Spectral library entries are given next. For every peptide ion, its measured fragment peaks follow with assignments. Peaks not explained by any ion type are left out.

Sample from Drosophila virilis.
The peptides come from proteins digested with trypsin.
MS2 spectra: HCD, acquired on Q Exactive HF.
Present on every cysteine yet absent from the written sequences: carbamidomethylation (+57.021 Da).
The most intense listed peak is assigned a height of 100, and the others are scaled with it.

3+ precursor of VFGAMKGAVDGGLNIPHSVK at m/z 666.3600
* 147.113: 6% "y1"
* 200.138: 6% "int LN-CO"
* 219.149: 64% "a2"
* 228.134: 6% "int LN"
* 235.119: 18% "int PH"
* 247.144: 16% "b2"
* 260.144: 5% "int MK"
* 276.134: 7% "int FGA"
* 284.163: 4% "y5++"
* 333.213: 18% "y3"
* 470.268: 5% "y4"
* 545.770: 4% "b12++"
* 549.318: 14% "y5-H2O"
* 567.324: 100% "y5"
* 660.346: 15% "p-H2O+++"
* 680.403: 7% "y6"
* 746.414: 5% "y15++"
* 762.387: 6% "b8"
* 794.452: 26% "y7"
* 867.443: 5% "b18-H2O++"
* 875.969: 14% "y18++"
* 876.465: 20% "b18++"
* 949.496: 8% "y19++"
* 1021.584: 17% "y10"
* 1072.528: 6% "b12-H2O"
* 1090.534: 22% "b12"
* 1136.606: 8% "y11"
* 1363.739: 15% "y14"
Reliability: very high

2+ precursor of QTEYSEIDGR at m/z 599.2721
* 84.045: 15% "immonium E-H2O"
* 86.097: 17% "immonium L/I"
* 102.056: 20% "immonium E"
* 136.076: 78% "immonium Y"
* 175.120: 13% "y1"
* 212.103: 13% "b2-H2O"
* 213.088: 10% "b2-NH3"
* 230.113: 14% "b2"
* 232.140: 100% "y2"
* 347.168: 31% "y3"
* 460.252: 34% "y4"
* 589.298: 18% "y5"
* 590.267: 67% "p-H2O++"
* 676.328: 85% "y6"
* 839.385: 46% "y7"
* 968.422: 39% "y8"
Reliability: very high